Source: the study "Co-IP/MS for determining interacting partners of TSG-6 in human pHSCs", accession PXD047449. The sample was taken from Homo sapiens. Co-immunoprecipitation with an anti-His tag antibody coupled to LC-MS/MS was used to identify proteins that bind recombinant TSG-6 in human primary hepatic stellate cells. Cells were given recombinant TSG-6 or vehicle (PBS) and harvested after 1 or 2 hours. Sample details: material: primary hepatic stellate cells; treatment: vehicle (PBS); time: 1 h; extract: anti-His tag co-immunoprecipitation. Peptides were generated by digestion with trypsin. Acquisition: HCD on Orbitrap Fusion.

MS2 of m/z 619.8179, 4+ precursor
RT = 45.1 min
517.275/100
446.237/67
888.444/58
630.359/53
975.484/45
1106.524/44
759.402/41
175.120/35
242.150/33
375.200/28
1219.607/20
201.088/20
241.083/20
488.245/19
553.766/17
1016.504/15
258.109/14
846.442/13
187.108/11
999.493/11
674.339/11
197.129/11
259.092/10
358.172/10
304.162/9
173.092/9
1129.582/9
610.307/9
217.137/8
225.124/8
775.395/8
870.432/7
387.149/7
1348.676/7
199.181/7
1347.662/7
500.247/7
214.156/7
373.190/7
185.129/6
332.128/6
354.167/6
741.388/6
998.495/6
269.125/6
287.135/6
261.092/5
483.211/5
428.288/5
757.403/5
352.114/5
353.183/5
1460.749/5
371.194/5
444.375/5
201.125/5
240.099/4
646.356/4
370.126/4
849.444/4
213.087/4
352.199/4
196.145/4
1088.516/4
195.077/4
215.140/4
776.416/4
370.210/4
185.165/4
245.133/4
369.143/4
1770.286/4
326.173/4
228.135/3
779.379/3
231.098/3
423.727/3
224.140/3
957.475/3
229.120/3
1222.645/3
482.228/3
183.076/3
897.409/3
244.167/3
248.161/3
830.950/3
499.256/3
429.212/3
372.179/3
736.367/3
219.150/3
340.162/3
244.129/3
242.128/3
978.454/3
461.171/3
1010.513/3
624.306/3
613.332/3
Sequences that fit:
* K[Carboxymethyl]LKSMEAEMIQLQEELAAAER	65%
* KLK[Carboxymethyl]SMEAEMIQLQEELAAAER	5%
Same sequence; the site is what is uncertain.
Measured neutral mass: 2475.242 Da
Peak annotations (first sequence): int EA-CO (173.092), y1 (175.120), int EA-H2O (183.076), int LA (185.129), int EA (201.088), int IQ-CO (214.156), int MI-CO (217.137), int EE-CO (231.098), int QE-H2O (240.099), int EE-H2O (241.083), int IQ (242.150), int MI (245.133), int QE (258.109), int EE (259.092), int ME (261.092), y2-NH3 (287.135), y2 (304.162), int MEA (332.128), int LQE-H2O (353.183), int EEL-H2O (354.167), y3-NH3 (358.172), int QEE-H2O (369.143), int QLQ (370.210), int LQE (371.194), int EEL (372.179), int MIQ (373.190), y3 (375.200), int QEE (387.149), b7^2 (423.727), b3 (428.288), y4-NH3 (429.212), y4 (446.237), int MEAE (461.171), b8^2 (488.245), int QLQE (499.256), y5-NH3 (500.247), y5 (517.275), b9^2 (553.766), b10^2 (610.307), y6-NH3 (613.332), y6 (630.359), b5 (646.356), b11^2 (674.339), y7-H2O (741.388), y7 (759.402), b7 (846.442), y8-H2O (870.432), y8 (888.444), b8-H2O (957.475), b8 (975.484), y9-H2O (998.495), y9 (1016.504), b9-H2O (1088.516), b9 (1106.524), y10 (1129.582), b10 (1219.607), b11 (1347.662), b11 iso1 (1348.676), b12 (1460.749)